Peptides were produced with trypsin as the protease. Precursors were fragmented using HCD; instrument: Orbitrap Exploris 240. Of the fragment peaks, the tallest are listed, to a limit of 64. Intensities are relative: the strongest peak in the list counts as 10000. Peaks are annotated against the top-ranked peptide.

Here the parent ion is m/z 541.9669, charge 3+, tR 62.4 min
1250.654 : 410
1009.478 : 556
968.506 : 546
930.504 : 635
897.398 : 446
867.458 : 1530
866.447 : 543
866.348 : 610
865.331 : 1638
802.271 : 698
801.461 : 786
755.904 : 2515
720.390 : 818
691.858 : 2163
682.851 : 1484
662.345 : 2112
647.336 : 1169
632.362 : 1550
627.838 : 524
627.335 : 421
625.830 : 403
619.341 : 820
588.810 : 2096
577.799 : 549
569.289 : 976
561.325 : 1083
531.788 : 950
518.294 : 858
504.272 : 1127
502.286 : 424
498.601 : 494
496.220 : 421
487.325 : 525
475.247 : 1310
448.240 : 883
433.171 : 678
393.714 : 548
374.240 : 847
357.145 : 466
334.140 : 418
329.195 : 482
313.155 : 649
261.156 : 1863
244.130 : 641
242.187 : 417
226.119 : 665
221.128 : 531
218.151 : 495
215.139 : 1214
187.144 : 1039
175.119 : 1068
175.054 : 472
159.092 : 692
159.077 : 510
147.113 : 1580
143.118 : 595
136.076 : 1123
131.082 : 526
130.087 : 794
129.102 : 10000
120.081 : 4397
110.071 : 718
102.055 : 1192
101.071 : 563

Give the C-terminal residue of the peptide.
K = lysine.

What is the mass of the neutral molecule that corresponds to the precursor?
That works out to 1622.879 Da: (m/z − 1.00728) × 3.

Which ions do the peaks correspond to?
y1 (147.113) | y2 (261.156) | y2++ (131.082) | y3 (374.240) | y4 (487.325) | y6 (801.461) | y7 (930.504) | y9++ (577.799) | y10++ (627.335) | y11++ (691.858) | y12++ (755.904) | y12+++ (504.272) | b2 (242.187) | b9++ (569.289) | b10 (1250.654) | b10++ (625.830) | y1-H2O (129.102) | y1-NH3 (130.087) | y2-NH3 (244.130) | y11-H2O++ (682.851) | Q immonium (101.071) | E immonium (102.055) | H immonium (110.071) | W immonium (159.092) | y10++ iso1 (627.838)

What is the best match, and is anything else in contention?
{"IKEVSHEWQLINK": 0.99}